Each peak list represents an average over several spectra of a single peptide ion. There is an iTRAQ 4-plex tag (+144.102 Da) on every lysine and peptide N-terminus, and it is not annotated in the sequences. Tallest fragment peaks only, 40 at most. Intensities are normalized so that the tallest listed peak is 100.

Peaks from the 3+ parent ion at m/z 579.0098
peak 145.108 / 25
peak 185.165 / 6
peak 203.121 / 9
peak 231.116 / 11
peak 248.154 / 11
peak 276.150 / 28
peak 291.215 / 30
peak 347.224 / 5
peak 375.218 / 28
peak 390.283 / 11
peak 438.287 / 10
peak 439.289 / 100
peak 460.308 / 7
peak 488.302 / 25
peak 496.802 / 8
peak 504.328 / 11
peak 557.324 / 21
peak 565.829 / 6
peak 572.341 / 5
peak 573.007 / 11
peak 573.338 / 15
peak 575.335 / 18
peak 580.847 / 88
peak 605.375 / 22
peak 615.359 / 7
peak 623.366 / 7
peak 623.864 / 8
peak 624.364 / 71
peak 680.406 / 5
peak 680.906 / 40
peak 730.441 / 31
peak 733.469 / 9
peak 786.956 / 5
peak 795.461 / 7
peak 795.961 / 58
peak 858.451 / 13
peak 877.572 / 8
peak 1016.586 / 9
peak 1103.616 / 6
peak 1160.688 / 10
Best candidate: MVLSPADKTNVK, confident, 99%
PTMs: only the fixed ones; Calculated monoisotopic mass: 1734.0075 Da; Explained intensity: 81%; Backbone bonds with an ion: 10 of 11; Order taken from the database: P5-A6
Fragment ions: 439.289 (y5^2); 580.847 (y8^2); 624.364 (y9^2); 680.906 (y10^2); 730.441 (y11^2); 291.215 (y1); 276.150 (b1); 375.218 (b2); 145.108 (intact tag); 488.302 (b3); 605.375 (y4); 557.324 (b4-H2O); 575.335 (b4); 573.338 (prec-NH3^3); 858.451 (b7); 504.328 (y3); 573.007 (prec-H2O^3); 390.283 (y2); 248.154 (a1); 1160.688 (y8); 496.802 (y6^2); 877.572 (y5); 460.308 (a3); 615.359 (y9-H2O^2); 565.829 (b8^2); 347.224 (a2)

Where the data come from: Sample organism: Plasmodium falciparum. Fragmentation type: HCD.